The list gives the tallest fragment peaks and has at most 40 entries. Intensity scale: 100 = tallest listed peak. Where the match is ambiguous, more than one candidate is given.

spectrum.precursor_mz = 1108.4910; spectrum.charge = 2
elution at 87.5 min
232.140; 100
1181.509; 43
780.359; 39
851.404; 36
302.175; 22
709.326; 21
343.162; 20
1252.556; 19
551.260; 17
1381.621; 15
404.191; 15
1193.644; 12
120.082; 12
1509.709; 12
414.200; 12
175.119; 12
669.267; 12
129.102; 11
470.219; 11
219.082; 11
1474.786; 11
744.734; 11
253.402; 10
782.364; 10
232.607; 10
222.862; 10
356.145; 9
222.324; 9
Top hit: DLNAM(ox)FQQASNEAASAFGDGR
Reliability: 99%
Other contenders: nothing close
Mods: oxidation on M5; Precursor error: +3.4 ppm; Matched intensity: 67%; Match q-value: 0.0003; Protein: pyruvate carboxylase (PYC1, B7GBG1); Position in protein: 269-289; Species: Phaeodactylum tricornutum; Order taken from the database: D1-N3, M5-Q8, S10-E12, S15-A16, G18-D19
Peak annotations:
  232.140 y2
  1181.509 y12
  780.359 y8
  851.404 y9
  709.326 y7
  343.162 b3
  1252.556 y13
  551.260 y5
  404.191 y4
  120.082 F immonium
  414.200 b4
  175.119 y1
  219.082 int(AM(ox))

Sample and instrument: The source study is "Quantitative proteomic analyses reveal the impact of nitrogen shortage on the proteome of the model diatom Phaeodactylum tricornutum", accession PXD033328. Taxon: Phaeodactylum tricornutum. Experimental condition: strain: Pt1 CCMP2561; material: cells; time: 7 days. Protease: trypsin. Instrument = Q Exactive HF; fragmentation = HCD.